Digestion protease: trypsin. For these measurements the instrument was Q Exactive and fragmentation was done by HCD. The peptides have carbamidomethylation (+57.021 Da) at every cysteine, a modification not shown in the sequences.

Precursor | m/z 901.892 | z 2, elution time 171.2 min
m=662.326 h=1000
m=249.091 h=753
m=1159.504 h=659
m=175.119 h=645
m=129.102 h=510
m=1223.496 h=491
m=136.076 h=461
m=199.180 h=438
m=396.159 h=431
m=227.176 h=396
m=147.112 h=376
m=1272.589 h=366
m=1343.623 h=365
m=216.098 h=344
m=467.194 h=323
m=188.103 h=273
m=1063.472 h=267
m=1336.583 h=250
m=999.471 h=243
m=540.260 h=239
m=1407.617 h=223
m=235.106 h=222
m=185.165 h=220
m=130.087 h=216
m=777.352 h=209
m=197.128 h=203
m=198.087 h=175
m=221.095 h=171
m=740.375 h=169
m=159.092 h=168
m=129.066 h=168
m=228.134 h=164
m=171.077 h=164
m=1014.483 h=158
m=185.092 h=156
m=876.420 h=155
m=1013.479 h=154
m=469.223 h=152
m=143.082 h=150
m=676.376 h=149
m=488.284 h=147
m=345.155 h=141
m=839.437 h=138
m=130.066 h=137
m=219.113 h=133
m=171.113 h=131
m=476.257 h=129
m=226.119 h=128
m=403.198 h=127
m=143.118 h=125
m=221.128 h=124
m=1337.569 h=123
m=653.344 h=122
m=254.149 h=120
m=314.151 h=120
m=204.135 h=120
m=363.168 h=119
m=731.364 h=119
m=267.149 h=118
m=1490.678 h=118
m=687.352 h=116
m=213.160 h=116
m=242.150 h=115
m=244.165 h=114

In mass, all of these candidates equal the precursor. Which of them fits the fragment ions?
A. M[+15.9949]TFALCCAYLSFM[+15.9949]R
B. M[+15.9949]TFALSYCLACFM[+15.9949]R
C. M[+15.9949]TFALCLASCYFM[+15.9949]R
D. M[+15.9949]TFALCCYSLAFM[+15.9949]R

D, peptide M[+15.9949]TFALCCYSLAFM[+15.9949]R.

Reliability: very strong
Peak assignments:
b2: 249.091
y9-CH4SO: 1159.504
y1: 175.119
y9: 1223.496
imm. Y: 136.076
b3: 396.159
y10-CH4SO: 1272.589
y11-CH4SO: 1343.623
b4: 467.194
y8: 1063.472
y10: 1336.583
y8-CH4SO: 999.471
y4: 540.260
y11: 1407.617
a2: 221.095
y6: 740.375
b2-CH4SO: 185.092
y3: 469.223
y6-CH4SO: 676.376
y7-CH4SO: 839.437
b4-CH4SO: 403.198
y5: 653.344